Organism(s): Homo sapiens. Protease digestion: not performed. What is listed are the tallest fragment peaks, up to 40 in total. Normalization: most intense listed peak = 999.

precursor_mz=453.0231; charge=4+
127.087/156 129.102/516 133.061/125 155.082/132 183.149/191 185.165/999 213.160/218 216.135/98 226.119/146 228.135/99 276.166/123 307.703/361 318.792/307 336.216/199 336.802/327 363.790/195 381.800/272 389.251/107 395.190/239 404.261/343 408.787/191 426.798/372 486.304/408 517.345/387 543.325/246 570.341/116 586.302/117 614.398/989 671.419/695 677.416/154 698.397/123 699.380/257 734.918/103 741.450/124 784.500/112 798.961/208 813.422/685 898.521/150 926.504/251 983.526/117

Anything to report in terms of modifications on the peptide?
No modification to report.

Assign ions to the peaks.
404.26 (y3), 517.35 (y4), 614.40 (y5), 307.70 (y5^2+), 671.42 (y6), 336.22 (y6^2+), 784.50 (y7), 677.42 (y12^2+), 741.45 (y13^2+), 798.96 (y14^2+), 213.16 (b2), 699.38 (b6), 129.10 (y1-H2O), 185.17 (a2), 127.09 (internal GP-CO), 155.08 (internal GP), 228.14 (internal LN)

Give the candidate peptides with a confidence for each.
VIDQSRVLNLGPITRK - almost certain, 99%

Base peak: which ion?
m/z 185.165, ion a2, the first 2 residues (VI), charge 1+, minus CO.

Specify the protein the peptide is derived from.
Uromodulin (UMOD, P07911), residues 592 to 607.

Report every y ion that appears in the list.
y3, y4, y5, y6, y7, y12, y13 and y14.

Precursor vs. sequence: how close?
The expected m/z is 453.0231, making the error 0.0 ppm.